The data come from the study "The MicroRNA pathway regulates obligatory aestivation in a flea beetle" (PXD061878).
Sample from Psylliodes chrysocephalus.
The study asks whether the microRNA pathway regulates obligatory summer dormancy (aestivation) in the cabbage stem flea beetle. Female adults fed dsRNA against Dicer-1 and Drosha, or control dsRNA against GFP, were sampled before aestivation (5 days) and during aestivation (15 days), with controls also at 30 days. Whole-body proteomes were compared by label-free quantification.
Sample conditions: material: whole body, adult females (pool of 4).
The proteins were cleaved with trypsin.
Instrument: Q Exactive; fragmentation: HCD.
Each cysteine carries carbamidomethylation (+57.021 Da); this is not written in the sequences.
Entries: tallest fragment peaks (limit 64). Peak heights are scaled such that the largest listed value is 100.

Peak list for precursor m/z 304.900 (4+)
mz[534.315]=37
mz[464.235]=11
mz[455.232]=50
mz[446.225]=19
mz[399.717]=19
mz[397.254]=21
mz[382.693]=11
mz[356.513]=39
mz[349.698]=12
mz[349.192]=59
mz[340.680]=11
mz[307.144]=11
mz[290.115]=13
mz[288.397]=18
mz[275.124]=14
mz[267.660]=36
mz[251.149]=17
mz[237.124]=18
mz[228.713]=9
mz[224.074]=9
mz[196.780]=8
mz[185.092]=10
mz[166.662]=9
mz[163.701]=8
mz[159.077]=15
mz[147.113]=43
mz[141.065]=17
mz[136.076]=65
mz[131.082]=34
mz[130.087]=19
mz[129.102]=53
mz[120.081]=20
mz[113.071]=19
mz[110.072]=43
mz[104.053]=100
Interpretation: MGTETYHHLK 0.99
Formula: C53H81N15O16S
Monoisotopic mass: 1215.5706 Da
Explained intensity: 75%
Bonds covered: 6 of 9
Order not fixed by the main ion series: M1-T3, H8-L9
Peak annotations:
mz[534.315]=37 y4
mz[464.235]=11 y7++
mz[455.232]=50 y7-H2O++
mz[446.225]=19 ?
mz[399.717]=19 y6++
mz[397.254]=21 y3
mz[382.693]=11 ?
mz[356.513]=39 ?
mz[349.698]=12 ?
mz[349.192]=59 y5++
mz[340.680]=11 y5-NH3++
mz[307.144]=11 ?
mz[290.115]=13 b3
mz[288.397]=18 ?
mz[275.124]=14 internal HH
mz[267.660]=36 y4++
mz[251.149]=17 internal HL
mz[237.124]=18 ?
mz[228.713]=9 ?
mz[224.074]=9 ?
mz[196.780]=8 ?
mz[185.092]=10 ?
mz[166.662]=9 ?
mz[163.701]=8 ?
mz[159.077]=15 internal GT
mz[147.113]=43 y1
mz[141.065]=17 internal GT-H2O
mz[136.076]=65 immonium Y
mz[131.082]=34 internal GT-CO
mz[130.087]=19 y1-NH3
mz[129.102]=53 y1-H2O
mz[120.081]=20 ?
mz[113.071]=19 ?
mz[110.072]=43 immonium H
mz[104.053]=100 immonium M